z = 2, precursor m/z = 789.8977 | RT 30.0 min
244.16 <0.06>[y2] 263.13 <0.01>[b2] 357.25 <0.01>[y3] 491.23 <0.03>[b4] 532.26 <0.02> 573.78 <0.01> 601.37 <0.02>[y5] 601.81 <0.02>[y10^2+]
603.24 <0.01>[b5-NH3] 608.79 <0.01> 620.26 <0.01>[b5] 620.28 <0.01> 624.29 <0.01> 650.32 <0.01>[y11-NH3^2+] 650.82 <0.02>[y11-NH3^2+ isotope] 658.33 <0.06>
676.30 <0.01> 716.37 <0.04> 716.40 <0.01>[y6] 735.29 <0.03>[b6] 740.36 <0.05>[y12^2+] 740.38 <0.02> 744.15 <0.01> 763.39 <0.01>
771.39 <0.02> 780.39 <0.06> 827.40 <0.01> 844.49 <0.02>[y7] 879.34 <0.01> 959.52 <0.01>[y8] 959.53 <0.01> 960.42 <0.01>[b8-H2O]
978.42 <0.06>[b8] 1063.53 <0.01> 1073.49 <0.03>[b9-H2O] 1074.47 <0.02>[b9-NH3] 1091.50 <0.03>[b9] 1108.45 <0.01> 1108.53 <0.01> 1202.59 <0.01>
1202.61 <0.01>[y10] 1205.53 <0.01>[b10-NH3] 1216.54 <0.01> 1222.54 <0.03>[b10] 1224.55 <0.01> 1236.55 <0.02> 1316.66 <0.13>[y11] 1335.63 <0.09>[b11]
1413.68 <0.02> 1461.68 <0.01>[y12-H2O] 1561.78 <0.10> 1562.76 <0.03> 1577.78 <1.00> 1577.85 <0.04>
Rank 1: VYNNEDKDIMIPK [0.99]
PTMs: none
Chemical formula: C69H111N17O23S
Calculated monoisotopic mass: 1577.7759 Da
Bonds covered: 11 of 12
Residues the ladder does not order: P12-K13

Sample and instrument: Sample source (organism): Chryseobacterium nematophagum. Proteolytic enzyme: trypsin. The instrument was timsTOF HT.